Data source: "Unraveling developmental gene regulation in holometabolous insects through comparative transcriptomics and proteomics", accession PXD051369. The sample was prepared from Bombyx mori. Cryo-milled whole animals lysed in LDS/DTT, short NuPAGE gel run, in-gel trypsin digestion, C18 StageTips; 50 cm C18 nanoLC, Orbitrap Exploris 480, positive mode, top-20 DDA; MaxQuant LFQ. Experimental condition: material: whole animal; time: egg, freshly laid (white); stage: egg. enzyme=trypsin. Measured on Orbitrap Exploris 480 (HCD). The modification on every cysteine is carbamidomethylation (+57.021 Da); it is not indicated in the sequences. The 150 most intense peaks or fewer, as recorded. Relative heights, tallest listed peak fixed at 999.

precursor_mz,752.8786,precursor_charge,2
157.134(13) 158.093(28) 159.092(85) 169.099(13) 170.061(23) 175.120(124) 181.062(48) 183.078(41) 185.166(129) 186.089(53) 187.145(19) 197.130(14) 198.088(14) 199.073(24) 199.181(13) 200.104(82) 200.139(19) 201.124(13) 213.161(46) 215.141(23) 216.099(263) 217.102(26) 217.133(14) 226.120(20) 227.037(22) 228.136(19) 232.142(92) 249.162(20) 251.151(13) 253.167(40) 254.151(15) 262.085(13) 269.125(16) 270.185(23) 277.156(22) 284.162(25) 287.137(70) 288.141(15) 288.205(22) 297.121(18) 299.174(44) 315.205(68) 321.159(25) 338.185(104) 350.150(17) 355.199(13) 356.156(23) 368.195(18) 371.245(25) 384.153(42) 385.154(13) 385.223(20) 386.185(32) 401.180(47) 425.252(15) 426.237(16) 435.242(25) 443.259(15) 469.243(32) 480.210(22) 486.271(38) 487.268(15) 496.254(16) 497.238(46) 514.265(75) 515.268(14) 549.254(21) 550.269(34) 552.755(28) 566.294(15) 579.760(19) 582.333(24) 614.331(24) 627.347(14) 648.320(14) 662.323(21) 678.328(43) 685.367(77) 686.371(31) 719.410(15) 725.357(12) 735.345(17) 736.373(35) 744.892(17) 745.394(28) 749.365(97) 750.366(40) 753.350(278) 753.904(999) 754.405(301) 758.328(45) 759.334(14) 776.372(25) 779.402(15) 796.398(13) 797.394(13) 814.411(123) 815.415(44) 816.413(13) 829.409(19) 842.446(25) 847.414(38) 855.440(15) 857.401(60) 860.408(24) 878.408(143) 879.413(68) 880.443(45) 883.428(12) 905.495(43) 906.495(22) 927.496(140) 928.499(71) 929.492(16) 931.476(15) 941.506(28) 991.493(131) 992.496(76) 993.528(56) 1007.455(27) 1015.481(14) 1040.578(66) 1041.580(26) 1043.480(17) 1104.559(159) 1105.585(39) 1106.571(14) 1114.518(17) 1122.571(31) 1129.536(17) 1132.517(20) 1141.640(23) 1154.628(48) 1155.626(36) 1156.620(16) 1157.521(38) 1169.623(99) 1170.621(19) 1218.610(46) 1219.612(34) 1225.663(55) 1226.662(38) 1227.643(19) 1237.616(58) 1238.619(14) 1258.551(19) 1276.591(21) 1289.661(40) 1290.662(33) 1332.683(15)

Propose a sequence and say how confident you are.
SQANLLEAQDM[Oxidation]IR - very strong

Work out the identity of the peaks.
175.120 y1 +R; 288.205 y2 +I; 435.242 y3 +M[Oxidation]; 550.269 y4 +D; 678.328 y5 +Q; 749.365 y6 +A; 878.408 y7 +E; 991.493 y8 +L; 496.254 y8^2; 1289.661 y11 +ANL; 216.099 b2 +SQ; 287.137 b3 +A; 401.180 b4 +N; 514.265 b5 +L; 627.347 b6 +L; 158.093 y1-17; 371.245 y3-64; 614.331 y5-64; 685.367 y6-64; 814.411 y7-64; 927.496 y8-64; 1040.578 y9-64; 1154.628 y10-64; 1225.663 y11-64; 198.088 b2-18; 199.073 b2-17; 269.125 b3-18; 384.153 b4-17; 497.238 b5-17; 486.271 a5; 299.174 ANL internal; 217.102 b2 isotope; 288.141 b3 isotope; 385.154 b4-17 isotope; 515.268 b5 isotope; 686.371 y6-64 isotope; 750.366 y6 isotope; 815.415 y7-64 isotope; 816.413 y7-64 2nd isotope; 879.413 y7 isotope; 928.499 y8-64 isotope; 992.496 y8 isotope; 1041.580 y9-64 isotope; 1155.626 y10-64 isotope; 1156.620 y10-64 2nd isotope; 1226.662 y11-64 isotope; 1290.662 y11 isotope

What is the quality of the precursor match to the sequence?
The deviation from the calculated m/z of 752.8748 is +5.0 ppm.

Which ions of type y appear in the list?
y1, y2, y3, y4, y5, y6, y7, y8 and y11.

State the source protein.
Moesin/ezrin/radixin homolog 1 (A0A8R1WN82), residues 357 to 369; it is shared, with other genes numbering 1.